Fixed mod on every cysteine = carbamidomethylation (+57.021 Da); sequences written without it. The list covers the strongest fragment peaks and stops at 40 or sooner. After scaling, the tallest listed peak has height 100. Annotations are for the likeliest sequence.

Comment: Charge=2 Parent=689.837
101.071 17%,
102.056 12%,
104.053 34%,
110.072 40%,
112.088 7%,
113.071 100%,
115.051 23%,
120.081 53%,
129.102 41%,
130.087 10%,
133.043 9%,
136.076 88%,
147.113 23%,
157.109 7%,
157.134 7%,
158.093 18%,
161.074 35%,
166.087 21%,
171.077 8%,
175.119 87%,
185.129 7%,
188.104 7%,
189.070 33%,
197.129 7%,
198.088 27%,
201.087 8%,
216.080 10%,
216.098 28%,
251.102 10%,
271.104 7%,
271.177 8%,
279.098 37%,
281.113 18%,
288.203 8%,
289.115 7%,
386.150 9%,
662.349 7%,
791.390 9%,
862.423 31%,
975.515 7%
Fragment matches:
175.119,y1
662.349,y6
791.390,y7
862.423,y8
975.515,y9
189.070,b2
157.109,y1-H2O
158.093,y1-NH3
386.150,b4-H2O
161.074,a2
102.056,Imm-E
104.053,Imm-M
112.088,Imm-R-NH3
First choice: GMNTLAEETGLSR - 90%
Matched intensity: 32%
Bond coverage: 6 of 12
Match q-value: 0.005
Measured neutral mass: 1377.659 Da

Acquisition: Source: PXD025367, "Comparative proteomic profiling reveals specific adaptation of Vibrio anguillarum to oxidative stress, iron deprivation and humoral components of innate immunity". Source species: Vibrio anguillarum. Digestion enzyme: trypsin. The instrument was Q Exactive, and the fragmentation method was HCD.